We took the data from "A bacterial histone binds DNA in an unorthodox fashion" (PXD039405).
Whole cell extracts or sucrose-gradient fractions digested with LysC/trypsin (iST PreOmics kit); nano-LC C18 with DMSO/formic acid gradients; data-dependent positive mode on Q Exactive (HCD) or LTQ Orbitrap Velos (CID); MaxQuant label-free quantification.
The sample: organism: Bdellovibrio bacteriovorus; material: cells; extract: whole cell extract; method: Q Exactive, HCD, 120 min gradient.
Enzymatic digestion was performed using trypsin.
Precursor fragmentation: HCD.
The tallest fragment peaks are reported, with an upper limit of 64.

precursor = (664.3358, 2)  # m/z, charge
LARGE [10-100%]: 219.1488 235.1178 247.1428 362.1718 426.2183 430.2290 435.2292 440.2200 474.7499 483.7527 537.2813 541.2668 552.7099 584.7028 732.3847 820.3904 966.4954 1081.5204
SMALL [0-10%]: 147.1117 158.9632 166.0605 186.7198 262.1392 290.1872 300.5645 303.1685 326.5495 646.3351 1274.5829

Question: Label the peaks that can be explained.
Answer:
147.11: y1
219.15: a2
235.12: int. PH
247.14: b2
262.14: y2
362.17: b3
426.22: y8-H2O 2+
430.23: y4
435.23: y8 2+
474.75: y9-H2O 2+
483.75: y9 2+
541.27: y10 2+
732.38: y7
966.50: y9
1081.52: y10

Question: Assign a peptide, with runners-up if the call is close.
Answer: {"FVDPHSSKPADK": 0.99}

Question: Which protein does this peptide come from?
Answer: Microtubule-binding protein (B9G79_12885, A0A1Z3NAC3, Bdellovibrio bacteriovorus), residues 437 to 448.

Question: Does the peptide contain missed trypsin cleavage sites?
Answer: Count: 0.